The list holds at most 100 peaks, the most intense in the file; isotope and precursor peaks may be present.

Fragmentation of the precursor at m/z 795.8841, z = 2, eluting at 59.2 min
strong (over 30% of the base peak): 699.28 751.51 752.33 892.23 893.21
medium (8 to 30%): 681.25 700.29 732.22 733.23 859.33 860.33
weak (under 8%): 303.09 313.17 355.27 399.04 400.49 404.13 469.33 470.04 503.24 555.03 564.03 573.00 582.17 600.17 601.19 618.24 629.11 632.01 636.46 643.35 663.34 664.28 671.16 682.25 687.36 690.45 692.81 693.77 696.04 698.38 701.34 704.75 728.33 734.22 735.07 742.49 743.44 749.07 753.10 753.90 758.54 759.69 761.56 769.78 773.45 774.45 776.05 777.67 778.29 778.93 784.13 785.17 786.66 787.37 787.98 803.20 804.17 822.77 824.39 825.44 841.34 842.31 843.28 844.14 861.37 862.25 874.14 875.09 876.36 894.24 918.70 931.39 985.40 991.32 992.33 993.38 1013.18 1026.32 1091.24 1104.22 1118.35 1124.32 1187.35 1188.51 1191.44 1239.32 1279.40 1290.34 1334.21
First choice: AGLASSLVC[Carbamidomethyl]PC[Carbamidomethyl]ATNVA
Assignment confidence: 0.99
PTMs: carbamidomethylation on C9 and carbamidomethylation on C11
Chemical formula: C65H111N19O23S2
Precursor mass error: -0.3 ppm
Share of listed intensity explained: 47%
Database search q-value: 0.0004
Residues the ladder does not order: A1-L7, P10-A16
Assigned peaks: b7 (600.17) | y6-NH3 (618.24) | b8-H2O (681.25) | b8-H2O isotope (682.25) | b8 (699.28) | b8 isotope (700.29) | y7 (732.22) | y7 isotope (733.23) | b9-H2O (841.34) | b9 (859.33) | b9 isotope (860.33) | y8 (892.23) | y8 isotope (893.21) | y9 (991.32)

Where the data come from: Peptides were generated by digestion with trypsin. Fragmentation: CID. Fragments were measured at unit resolution, so match them within 0.5 m/z.